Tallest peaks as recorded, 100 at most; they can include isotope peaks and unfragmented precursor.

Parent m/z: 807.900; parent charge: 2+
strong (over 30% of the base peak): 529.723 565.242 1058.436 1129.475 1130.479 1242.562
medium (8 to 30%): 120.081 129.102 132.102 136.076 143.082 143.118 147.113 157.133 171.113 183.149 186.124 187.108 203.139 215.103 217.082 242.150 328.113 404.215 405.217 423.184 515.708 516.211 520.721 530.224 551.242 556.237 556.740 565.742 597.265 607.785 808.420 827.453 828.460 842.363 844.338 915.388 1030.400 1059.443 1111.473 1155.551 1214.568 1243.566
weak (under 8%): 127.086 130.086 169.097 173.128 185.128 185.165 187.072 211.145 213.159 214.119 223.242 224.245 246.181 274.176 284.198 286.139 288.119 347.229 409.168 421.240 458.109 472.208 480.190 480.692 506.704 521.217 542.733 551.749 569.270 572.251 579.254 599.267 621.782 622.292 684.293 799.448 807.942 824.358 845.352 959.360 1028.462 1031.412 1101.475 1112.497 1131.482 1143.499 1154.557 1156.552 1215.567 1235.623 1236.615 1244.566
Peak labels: 132.102 y1, 203.139 y2, 274.176 y3, 215.103 b2, 286.139 b3, 597.265 b6, 684.293 b7, 842.363 b9, 472.208 b10^2+, 1058.436 b11, 529.723 b11^2+, 1129.475 b12, 565.242 b12^2+, 1242.562 b13, 621.782 b13^2+, 185.128 y2-H2O, 579.254 b6-H2O, 824.358 b9-H2O, 520.721 b11-H2O^2+, 1111.473 b12-H2O, 556.237 b12-H2O^2+, 187.108 a2, 569.270 a6, 1101.475 a12, 1214.568 a13, 143.082 internal-AA, 143.118 internal-VA-CO, 171.113 internal-VA, 185.165 internal-LV-CO, 187.072 internal-DA, 213.159 internal-LV, 217.082 internal-TD, 242.150 internal-VAA, 284.198 internal-ALV, 288.119 internal-ATD, 530.224 b11^2+ 13C, 556.740 b12-H2O^2+ 13C, 565.742 b12^2+ 13C, 1059.443 b11 13C, 1130.479 b12 13C, 1131.482 b12 13C2, 1215.567 a13 13C, 1243.566 b13 13C, 1244.566 b13 13C2
Proposed sequence: VDASSHSSATDALVAAI - 0.99
Theoretical neutral mass: 1613.7897 Da | Bond coverage: 12 of 16 | Neutral mass: 1613.785 Da

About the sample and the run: Sample details: strain: CEA10; material: resting conidia. Protease used: trypsin. Acquisition was done on Q Exactive.